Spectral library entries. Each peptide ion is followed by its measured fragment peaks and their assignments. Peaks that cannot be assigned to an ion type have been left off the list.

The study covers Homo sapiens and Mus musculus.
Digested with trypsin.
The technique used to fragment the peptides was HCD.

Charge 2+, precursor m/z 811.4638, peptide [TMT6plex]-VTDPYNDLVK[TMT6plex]
136.075	27	imm. Y
230.077	16	internal ND
230.170	827	intact tag
233.128	34	internal PY-CO
261.123	24	internal PY
301.243	248	a1
329.238	250	b1
343.160	21	internal NDL
358.267	14	y1-H2O
359.250	14	y1-NH3
375.165	34	internal PYN
376.275	426	y1
402.291	22	a2
412.276	15	b2-H2O
430.286	126	b2
475.343	181	y2
490.193	128	internal DPYN
527.300	26	b3-H2O
545.312	999	b3
588.427	266	y3
638.841	18	y9-NH3^2
642.361	33	b4
702.342	21	internal PYNDLV
703.453	64	y4
777.433	39	a5
800.469	14	y5-NH3
802.457	26	p-H2O^2
802.947	20	p-NH3^2
805.425	42	b5
817.494	78	y5
919.475	48	b6
980.562	34	y6
1034.496	192	b7
1059.602	24	y7-H2O
1060.585	23	y7-NH3
1077.610	441	y7
1147.583	66	b8
1192.642	20	y8
1246.645	48	b9
1293.680	72	y9
Confidence in the match: 0.99

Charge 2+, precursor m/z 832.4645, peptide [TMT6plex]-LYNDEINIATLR
136.076	58	imm. Y
158.092	86	y1-NH3
175.119	441	y1
187.143	61	internal TL-CO
200.140	47	internal IN-CO
215.138	34	internal TL
228.134	107	internal IN
230.170	999	intact tag
271.176	79	y2-NH3
288.202	64	y2
315.259	432	a1
343.254	511	b1
372.222	66	y3-NH3
389.251	51	y3
443.259	45	y4-NH3
460.285	89	y4
478.322	69	a2
506.316	163	b2
620.361	125	b3
670.393	46	y6-NH3
687.413	66	y6
735.386	380	b4
823.455	128	p-H2O^2
823.952	150	p-NH3^2
864.428	436	b5
929.538	375	y8
977.513	235	b6
1044.566	97	y9
1091.554	409	b7
1158.605	208	y10
1176.646	53	a8
1204.637	108	b8
1275.677	81	b9
1304.642	44	y11-NH3
1321.669	471	y11
1376.728	61	b10
Confidence in the match: 0.99

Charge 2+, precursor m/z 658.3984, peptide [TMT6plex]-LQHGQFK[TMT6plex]
110.071	67	imm. H
230.170	999	intact tag
315.259	174	a1
323.144	42	internal QHG
343.255	233	b1
376.275	432	y1
443.317	95	a2
471.314	193	b2
487.270	88	y6^2
523.343	89	y2
580.369	61	a3
591.349	253	b3-NH3
608.376	54	b3
651.396	53	y3
708.425	134	y4
793.457	62	b5
845.478	61	y5
940.523	99	b6
Confidence in the match: 0.99

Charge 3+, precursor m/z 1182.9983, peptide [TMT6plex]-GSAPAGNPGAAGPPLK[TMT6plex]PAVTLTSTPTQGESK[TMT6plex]
226.118	55	internal PAG
230.169	999	intact tag
287.191	45	b1
297.154	56	internal APAG
340.158	47	internal PAGN
346.229	84	a2
374.223	243	b2
376.273	148	y1
417.263	236	a3
445.260	419	b3
463.304	244	y2
585.355	74	a5
592.347	49	y3
613.348	112	b5
649.369	158	y4
665.457	95	internal PPLK[TMT6plex]
670.370	102	b6
756.414	100	a7
760.396	63	y5-NH3
777.433	73	y5
784.412	554	b7
901.514	135	b16^2
902.017	238	b16^2 iso1
938.486	71	b9
939.490	79	b9 iso1
958.492	47	y7-NH3
975.528	446	y7
1009.528	87	b10
1076.570	70	y8
1080.561	85	b11
1081.559	95	b11 iso1
1137.575	128	b12
1138.584	138	b12 iso1
1163.602	100	y9
1264.642	74	y10
1377.723	57	y11
1378.732	59	y11 iso1
1745.925	111	y15
1746.935	197	y15 iso1
Confidence in the match: 0.99

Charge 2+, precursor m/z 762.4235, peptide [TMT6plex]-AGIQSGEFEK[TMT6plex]
230.170	999	intact tag
273.212	199	a1
301.207	367	b1
330.231	20	a2
358.229	174	b2
376.276	315	y1
443.316	115	a3
471.314	133	b3
505.320	92	y2
571.376	45	a4
599.372	104	b4
652.387	89	y3
686.406	70	b5
753.421	47	p-H2O^2
753.912	69	p-NH3^2
781.429	22	y4
838.451	74	y5
844.474	39	a7
872.474	127	b7
925.482	104	y6
1001.533	64	b8-H2O
1019.536	62	b8
1036.518	43	y7-NH3
1053.547	67	y7
1148.585	51	b9
1223.645	64	y9
Confidence in the match: 0.99